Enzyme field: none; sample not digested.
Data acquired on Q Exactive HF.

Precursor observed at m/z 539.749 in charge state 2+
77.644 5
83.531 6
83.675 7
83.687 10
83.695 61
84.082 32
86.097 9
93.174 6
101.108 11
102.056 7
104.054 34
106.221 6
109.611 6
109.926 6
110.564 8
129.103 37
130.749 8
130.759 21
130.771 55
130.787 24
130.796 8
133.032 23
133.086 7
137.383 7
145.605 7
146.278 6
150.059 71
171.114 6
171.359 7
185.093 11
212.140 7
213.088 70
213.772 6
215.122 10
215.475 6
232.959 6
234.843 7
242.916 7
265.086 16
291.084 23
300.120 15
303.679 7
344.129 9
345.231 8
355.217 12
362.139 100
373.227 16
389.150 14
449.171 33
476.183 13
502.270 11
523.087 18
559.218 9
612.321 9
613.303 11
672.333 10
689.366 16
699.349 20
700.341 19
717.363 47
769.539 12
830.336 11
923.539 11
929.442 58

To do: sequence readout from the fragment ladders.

The precursor is at m/z 539.749, its charge is 2+, and its neutral mass is 1077.483 Da.

Take water plus a proton (19.018) as the start and read the y series from the C-terminus:
y1 150.059: +131.041 = M
y2 265.086: +115.027 = D
y3 362.139: +97.053 = P
y4 449.171: +87.032 = S
Going from the last y ion to the whole peptide (MH+): 629.32 = a gap, not read here

b fragments, read from the N-terminus, starting with one proton (1.007):
b ion 373.227: +372.220 = a gap, not read here
b ion 502.270: +129.043 = E
b ion 717.363: +215.093 = perhaps N + T, or Q + S (order unknown)
b ion 929.442: +212.079 = perhaps D + P (order unknown)
MH+ - H2O - last b ion: 131.04 = M

Between the cleavages of b 502.270 and y 449.171, by the precursor mass: 128.06 = Q

That gives [372.220 Da]EQSPDM; these steps do not settle the rest.

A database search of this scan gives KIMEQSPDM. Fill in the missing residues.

372.220 = KIM (calculated 372.220)
Whole peptide: calculated 1077.483 Da, measured 1077.483.

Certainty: almost certain
Ions assigned: K-NH3 immonium 84.082, L/I immonium 86.097, a1 101.108, E immonium 102.056, M immonium 104.054, y1 150.059, internal SP 185.093, internal PD 213.088, y2 265.086, internal SPD 300.120, y3-H2O 344.129, a3 345.231, b3-H2O 355.217, y3 362.139, b3 373.227, internal MEQ 389.150, y4 449.171, internal MEQS 476.183, b4 502.270, y5-H2O 559.218, b5-H2O 612.321, b5-NH3 613.303, a6 689.366, b6-H2O 699.349, b6-NH3 700.341, b6 717.363, b8 929.442